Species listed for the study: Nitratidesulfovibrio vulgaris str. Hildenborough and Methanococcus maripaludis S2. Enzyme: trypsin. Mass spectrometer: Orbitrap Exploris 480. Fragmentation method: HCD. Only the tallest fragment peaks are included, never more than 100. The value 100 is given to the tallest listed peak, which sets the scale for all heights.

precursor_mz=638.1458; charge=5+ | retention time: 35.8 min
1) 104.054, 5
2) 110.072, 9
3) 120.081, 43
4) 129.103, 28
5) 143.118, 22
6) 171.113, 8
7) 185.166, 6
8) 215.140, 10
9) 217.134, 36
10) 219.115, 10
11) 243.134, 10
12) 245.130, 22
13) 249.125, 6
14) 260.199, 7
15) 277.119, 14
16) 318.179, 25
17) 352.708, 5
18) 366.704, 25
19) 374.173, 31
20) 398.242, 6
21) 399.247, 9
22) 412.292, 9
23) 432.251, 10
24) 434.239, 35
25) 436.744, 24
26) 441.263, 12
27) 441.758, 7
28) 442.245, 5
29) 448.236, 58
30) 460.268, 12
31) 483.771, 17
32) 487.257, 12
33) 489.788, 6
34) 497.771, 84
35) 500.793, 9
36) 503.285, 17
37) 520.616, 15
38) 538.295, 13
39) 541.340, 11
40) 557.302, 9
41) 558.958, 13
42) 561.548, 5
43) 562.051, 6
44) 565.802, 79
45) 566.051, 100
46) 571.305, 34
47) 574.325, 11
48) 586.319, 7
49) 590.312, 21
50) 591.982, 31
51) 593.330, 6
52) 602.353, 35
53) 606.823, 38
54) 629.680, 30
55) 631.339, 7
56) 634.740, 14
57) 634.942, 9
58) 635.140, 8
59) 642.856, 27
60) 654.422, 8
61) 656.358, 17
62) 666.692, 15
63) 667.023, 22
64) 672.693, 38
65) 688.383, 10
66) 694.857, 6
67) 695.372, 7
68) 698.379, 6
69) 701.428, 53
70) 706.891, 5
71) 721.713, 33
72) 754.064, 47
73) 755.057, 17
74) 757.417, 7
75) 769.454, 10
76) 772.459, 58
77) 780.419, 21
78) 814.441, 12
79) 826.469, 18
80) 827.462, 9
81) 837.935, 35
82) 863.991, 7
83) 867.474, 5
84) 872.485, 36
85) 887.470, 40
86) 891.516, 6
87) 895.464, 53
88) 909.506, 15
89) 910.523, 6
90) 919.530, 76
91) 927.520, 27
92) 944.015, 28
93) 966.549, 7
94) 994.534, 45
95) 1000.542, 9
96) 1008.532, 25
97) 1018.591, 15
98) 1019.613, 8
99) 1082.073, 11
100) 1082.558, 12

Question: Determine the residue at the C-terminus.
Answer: Arginine, R.

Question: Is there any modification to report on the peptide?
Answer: No, none.

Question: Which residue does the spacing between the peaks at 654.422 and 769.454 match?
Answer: The peaks are 115.032 apart, matching aspartate (D) with residue mass 115.027.

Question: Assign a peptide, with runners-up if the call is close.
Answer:
* GLKIELDGTPFEIVDFQHFKPGKGGAMVR (0.99)

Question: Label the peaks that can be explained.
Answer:
y6+: 590.312
y9+ +PGK: 872.485
y9++: 436.744
y10++ +K: 500.793
y11++ +F: 574.325
y12++ +H: 642.856
y13++ +Q: 706.891
y14++ +F: 780.419
y14+++: 520.616
y15++ +D: 837.935
y15+++: 558.958
y16++ +V: 887.470
y16+++: 591.982
y17++ +I: 944.015
y17+++: 629.680
y18++ +E: 1008.532
y18+++: 672.693
y19++ +F: 1082.073
y19+++: 721.713
y20+++ +P: 754.064
b2+ +GL: 171.113
b4+ +KI: 412.292
b5+ +E: 541.340
b6+ +L: 654.422
b7+ +D: 769.454
b8+ +G: 826.469
b9+ +T: 927.520
b11++ +PF: 586.319
b15++: 814.441
b9-H2O+: 909.506
b13-H2O++: 698.379
a2+: 143.118
precursor-NH3^5: 634.740
int PFE: 374.173
int PFEI: 487.257
imm. M: 104.054
imm. H: 110.072
imm. F: 120.081
precursor-NH3^5 isotope: 634.942
precursor-NH3^5 2nd isotope: 635.140

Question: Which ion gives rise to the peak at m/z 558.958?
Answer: Identity of m/z 558.958: y15+++ - the last 15 residues (DFQHFKPGKGGAMVR), charge 3+.

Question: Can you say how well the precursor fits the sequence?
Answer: Error +7.2 ppm vs. calculated m/z 638.1412.